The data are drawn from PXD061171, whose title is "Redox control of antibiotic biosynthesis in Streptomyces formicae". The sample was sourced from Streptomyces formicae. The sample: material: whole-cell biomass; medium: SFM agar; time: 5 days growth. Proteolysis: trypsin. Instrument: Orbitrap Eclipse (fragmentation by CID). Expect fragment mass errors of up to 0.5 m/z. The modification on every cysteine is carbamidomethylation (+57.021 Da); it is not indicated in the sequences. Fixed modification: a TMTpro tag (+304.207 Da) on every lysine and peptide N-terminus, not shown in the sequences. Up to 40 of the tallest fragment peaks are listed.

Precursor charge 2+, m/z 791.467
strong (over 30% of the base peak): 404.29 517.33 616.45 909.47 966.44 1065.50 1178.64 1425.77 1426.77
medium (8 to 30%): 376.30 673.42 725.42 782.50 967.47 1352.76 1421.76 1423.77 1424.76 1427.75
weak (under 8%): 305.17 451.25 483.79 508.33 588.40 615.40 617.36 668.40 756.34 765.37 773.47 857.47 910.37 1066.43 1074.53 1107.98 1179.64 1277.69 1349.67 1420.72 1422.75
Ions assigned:
mz,ion
451.25,y1
508.33,y2
668.40,y3
725.42,y4
909.47,y6
966.44,y7
483.79,y7^2
1065.50,y8
1178.64,y9
404.29,b1
517.33,b2
616.45,b3
673.42,b4
857.47,b6
1074.53,b8
376.30,a1
588.40,a3
782.50,p-H2O^2
617.36,b3 M+1
910.37,y6 M+1
967.47,y7 M+1
1066.43,y8 M+1
1179.64,y9 M+1
What it could be:
- VLVGPSGCGK (confidence 99%)
PTMs: only the fixed ones | Intensity explained: 71% | Bond coverage: 8 of 9 | Termini: one end was not made by the enzyme | Residues whose order the peaks leave open: P5-S6